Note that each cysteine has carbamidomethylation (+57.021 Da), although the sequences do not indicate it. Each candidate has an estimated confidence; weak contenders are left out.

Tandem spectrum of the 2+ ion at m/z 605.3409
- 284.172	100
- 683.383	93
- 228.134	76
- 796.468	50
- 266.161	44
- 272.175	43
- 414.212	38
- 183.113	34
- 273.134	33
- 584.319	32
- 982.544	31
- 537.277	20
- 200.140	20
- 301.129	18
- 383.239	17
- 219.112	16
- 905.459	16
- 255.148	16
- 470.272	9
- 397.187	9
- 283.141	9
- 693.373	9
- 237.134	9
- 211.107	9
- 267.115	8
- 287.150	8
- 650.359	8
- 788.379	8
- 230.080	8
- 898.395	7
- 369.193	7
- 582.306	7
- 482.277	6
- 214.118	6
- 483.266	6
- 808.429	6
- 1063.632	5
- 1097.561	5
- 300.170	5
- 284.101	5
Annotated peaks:
284.172,y2 +HK
383.239,y3 +V
470.272,y4 +S
584.319,y5 +N
683.383,y6 +V
796.468,y7 +I
982.544,y8 +W
228.134,b2 +IN
414.212,b3 +W
266.161,y2-H2O
483.266,y8-NH3 2+
211.107,b2-NH3
397.187,b3-NH3
200.140,a2
214.118,internal-VN
237.134,internal-VH
272.175,internal-WI-CO
273.134,internal-NW-CO
300.170,internal-WI
301.129,internal-NW
What it could be:
1. INWIVNSVHK (99%)
Molecular formula: C56H88N16O14 | Mass error: +0.5 ppm | Stretches of unproven order: I1-N2, H9-K10

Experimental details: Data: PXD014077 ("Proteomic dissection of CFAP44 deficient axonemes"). The analysed material came from Leishmania mexicana MHOM/GT/2001/U1103. The sample: strain: MHOM/GT/2001/U1103 Cas9 T7; material: flagellar skeletons (axonemes) of promastigotes; genotype: parental (Cas9 T7); extract: detergent- and salt-insoluble flagellar skeleton fraction. Digestion was done with trypsin. MS instrument: Q Exactive | fragmentation: HCD.